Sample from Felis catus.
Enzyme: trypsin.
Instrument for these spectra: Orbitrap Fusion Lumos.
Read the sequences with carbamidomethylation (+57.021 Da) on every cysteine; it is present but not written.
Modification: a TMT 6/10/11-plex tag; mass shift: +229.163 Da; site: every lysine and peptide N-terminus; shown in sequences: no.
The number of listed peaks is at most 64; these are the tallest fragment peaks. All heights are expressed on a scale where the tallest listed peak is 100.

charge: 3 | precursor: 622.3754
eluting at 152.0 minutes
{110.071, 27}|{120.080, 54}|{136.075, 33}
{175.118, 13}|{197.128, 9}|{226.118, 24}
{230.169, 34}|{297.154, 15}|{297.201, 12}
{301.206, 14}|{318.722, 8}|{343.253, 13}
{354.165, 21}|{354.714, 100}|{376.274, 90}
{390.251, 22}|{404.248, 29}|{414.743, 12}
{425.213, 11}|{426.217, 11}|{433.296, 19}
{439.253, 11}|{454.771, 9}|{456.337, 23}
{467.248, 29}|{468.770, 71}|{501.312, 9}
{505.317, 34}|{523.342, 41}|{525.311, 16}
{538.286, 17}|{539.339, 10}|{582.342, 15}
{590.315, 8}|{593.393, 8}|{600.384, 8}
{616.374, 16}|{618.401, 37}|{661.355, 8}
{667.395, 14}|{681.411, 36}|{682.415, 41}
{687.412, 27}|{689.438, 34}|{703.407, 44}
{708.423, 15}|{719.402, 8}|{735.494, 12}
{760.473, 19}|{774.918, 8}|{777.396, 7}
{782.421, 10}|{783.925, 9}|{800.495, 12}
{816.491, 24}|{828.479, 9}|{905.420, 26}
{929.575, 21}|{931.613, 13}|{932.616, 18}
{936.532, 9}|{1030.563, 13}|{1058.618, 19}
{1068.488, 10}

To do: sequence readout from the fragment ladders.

Given a precursor m/z of 622.3754 and a charge of 3+, the neutral mass equals 1864.104 Da.

The y series is read from the C-terminus and starts from water plus a proton (19.018):
y1 175.118: +156.100 = R
y? 616.374: +441.256 = an unread stretch
y? 703.407: +87.033 = S
y? 816.491: +113.084 = L/I
y? 929.575: +113.084 = L/I
y? 1058.618: +129.043 = E
Mass difference, last y ion to MH+: 806.49 = an unread stretch

Here is the b series, read from the N-terminus and starting from a proton (1.007):
b1 343.253: +342.246 = L/I with the terminal +229.16
b2 456.337: +113.084 = L/I
b3 593.393: +137.056 = H
b4 708.423: +115.030 = D
b6 936.532: +228.109 = a gap consistent with D + L/I, or E + V, or M + P

Given the precursor mass, the b ion at 708.423 and the y ion at 1058.618 break bonds that are 99.08 apart: V

Result: LLHDVELLS(441.256 Da)R, incomplete where a mass is shown. Read L as L or I.

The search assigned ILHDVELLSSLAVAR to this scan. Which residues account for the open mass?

The gap of 441.256 is SLAVA, calculated 441.259.
Its calculated mass is 1864.098 Da, and the precursor gives 1864.104.

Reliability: secure
What each peak is: 354.714 = b4^2 | 468.770 = b6^2 | 703.407 = y7 | 230.169 = whole tag | 404.248 = b5^2 | 110.071 = imm H | 816.491 = y8 | 456.337 = b2 | 929.575 = y9 | 1058.618 = y10 | 616.374 = y6 | 525.311 = b7^2 | 708.423 = b4 | 343.253 = b1 | 175.118 = y1 | 297.201 = b3^2 | 936.532 = b6 | 593.393 = b3